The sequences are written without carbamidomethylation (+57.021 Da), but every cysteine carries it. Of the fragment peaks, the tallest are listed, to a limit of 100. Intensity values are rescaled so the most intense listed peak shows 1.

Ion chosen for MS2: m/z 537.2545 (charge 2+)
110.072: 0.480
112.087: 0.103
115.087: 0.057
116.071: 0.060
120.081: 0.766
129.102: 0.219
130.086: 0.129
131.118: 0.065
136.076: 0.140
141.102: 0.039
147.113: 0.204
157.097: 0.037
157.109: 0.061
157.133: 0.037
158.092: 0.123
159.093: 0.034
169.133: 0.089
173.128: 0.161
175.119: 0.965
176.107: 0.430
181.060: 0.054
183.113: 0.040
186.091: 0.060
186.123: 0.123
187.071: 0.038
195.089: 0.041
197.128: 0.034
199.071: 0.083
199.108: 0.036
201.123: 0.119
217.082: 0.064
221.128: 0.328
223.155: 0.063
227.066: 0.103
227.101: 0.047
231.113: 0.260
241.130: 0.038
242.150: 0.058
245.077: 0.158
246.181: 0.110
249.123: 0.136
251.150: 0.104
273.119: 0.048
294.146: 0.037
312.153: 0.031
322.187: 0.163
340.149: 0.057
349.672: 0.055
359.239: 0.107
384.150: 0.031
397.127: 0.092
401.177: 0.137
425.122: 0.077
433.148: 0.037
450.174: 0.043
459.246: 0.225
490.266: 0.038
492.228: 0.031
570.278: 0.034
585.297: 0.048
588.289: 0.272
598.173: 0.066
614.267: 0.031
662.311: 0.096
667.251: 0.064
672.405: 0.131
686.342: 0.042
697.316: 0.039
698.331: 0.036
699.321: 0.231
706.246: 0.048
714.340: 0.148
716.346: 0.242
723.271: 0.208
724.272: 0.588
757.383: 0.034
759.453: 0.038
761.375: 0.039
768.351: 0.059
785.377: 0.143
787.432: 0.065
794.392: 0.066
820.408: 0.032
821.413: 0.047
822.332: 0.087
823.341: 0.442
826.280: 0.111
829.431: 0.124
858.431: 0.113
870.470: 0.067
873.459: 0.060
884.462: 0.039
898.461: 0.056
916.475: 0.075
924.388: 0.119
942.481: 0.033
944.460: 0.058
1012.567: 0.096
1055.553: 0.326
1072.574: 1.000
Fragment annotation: 175.119 = y1 | 322.187 = y2 | 459.246 = y3 | 588.289 = y4 | 716.346 = y5 | 829.431 = y6 | 944.460 = y7 | 245.077 = b2 | 157.109 = y1-H2O | 158.092 = y1-NH3 | 570.278 = y4-H2O | 698.331 = y5-H2O | 699.321 = y5-NH3 | 349.672 = y5-H2O(2+) | 227.066 = b2-H2O | 340.149 = b3-H2O | 217.082 = a2 | 110.072 = H immonium | 112.087 = R-NH3 immonium | 120.081 = F immonium
Best candidate: EDLQEHFR, confident, 99%
PTMs: none; Elemental formula: C46H68N14O16; Error: +0.6 ppm; Intensity explained: 33%; Bonds covered: 7 of 7; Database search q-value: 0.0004; Measured neutral mass: 1072.494 Da; Order taken from the database: none

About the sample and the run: The study covers Spodoptera frugiperda and Trichoplusia ni. Sample conditions: strain: Sf21; material: cells; extract: tryptic peptides, high pH reversed-phase prefractionated; method: MaxQuant Andromeda peak list, HCD FTMS. The enzyme used for digestion was trypsin. Note that fragments of known charge are reported as if singly charged.